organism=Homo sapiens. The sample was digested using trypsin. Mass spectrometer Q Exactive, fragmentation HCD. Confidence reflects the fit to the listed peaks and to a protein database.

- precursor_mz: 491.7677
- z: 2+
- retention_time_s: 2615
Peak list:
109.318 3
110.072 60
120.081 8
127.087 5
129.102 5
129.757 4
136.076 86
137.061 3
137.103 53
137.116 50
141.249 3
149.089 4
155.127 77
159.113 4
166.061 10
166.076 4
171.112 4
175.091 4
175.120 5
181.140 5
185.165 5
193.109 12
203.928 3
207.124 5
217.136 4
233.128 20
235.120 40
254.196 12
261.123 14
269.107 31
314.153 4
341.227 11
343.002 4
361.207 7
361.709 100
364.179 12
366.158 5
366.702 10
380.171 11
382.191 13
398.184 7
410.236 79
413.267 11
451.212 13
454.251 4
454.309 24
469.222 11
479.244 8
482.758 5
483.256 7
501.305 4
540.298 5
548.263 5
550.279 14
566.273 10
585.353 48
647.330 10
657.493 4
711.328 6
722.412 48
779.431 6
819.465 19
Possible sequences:
1. YPHMLSVK(+8.01) | very strong, 99%
PTMs: a heavy SILAC label on K8; Formula: C39[13C]6H71N9[15N]2O11S; Matched intensity: 75%; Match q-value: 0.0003; Source protein: U6 snRNA-associated Sm-like protein LSm2 (LSM2, Q9Y333); Position in protein: 51-58; Protein's organism: Homo sapiens; Measured neutral mass: 981.521 Da
Interpreted peaks:
y6 2+: 361.709
imm. Y: 136.076
y7 2+: 410.236
y1: 155.127
imm. H: 110.072
y1-H2O: 137.116
y5: 585.353
y6: 722.412
int. PH: 235.120
int. HM: 269.107
y4: 454.309
a2: 233.128
y7: 819.465
b2: 261.123
int. HML: 382.191
y2: 254.196
int. HMLS: 469.222
y3: 341.227
b3-H2O: 380.171
int. PHMLS: 566.273
int. PHML: 479.244
b3: 398.184
prec-NH3 2+: 483.256
b6-H2O: 711.328
prec-H2O 2+: 482.758
int. PHM: 366.158
int. PH-CO: 207.124